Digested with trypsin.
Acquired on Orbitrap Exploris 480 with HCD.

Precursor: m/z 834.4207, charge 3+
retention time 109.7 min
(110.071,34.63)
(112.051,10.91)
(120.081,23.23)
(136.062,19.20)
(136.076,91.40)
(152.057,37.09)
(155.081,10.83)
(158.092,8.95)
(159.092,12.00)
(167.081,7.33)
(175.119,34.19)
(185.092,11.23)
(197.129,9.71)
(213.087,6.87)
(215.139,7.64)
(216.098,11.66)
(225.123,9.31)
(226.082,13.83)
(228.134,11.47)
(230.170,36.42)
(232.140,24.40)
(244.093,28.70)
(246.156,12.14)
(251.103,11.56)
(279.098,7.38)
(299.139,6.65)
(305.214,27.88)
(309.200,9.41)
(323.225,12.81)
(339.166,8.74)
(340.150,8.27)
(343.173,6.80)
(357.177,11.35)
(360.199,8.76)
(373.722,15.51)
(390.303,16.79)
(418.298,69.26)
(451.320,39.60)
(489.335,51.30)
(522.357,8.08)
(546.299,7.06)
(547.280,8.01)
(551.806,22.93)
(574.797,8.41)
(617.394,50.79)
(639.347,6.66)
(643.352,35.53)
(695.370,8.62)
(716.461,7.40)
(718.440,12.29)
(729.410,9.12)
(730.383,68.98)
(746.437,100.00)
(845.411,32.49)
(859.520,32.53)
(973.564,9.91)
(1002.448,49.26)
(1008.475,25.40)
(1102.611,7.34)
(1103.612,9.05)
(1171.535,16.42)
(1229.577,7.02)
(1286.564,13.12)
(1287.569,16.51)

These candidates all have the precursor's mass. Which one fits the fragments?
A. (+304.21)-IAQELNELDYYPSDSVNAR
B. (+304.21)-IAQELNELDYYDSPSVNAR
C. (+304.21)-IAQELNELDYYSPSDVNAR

Answer B: (+304.21)-IAQELNELDYYDSPSVNAR.

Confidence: confident
Peak assignments:
imm Y: 136.076
y1-NH3: 158.092
int(SP-H2O): 167.081
y1: 175.119
int(SP): 185.092
int(NE-CO): 216.098
int(NE-H2O): 226.082
int(LN): 228.134
int(NE): 244.093
y2: 246.156
int(DY-CO): 251.103
int(DY): 279.098
whole tag: 305.214
int(ELN-H2O): 339.166
y3-NH3: 343.173
int(ELN): 357.177
y3: 360.199
a1: 390.303
b1: 418.298
b2: 489.335
y5: 546.299
b3: 617.394
y6: 643.352
a4: 718.440
b4-NH3: 729.410
y7: 730.383
b4: 746.437
y8: 845.411
b5: 859.520
b6: 973.564
y9: 1008.475
b7: 1102.611
b7 M+1: 1103.612
y10: 1171.535
y11: 1286.564
y11 M+1: 1287.569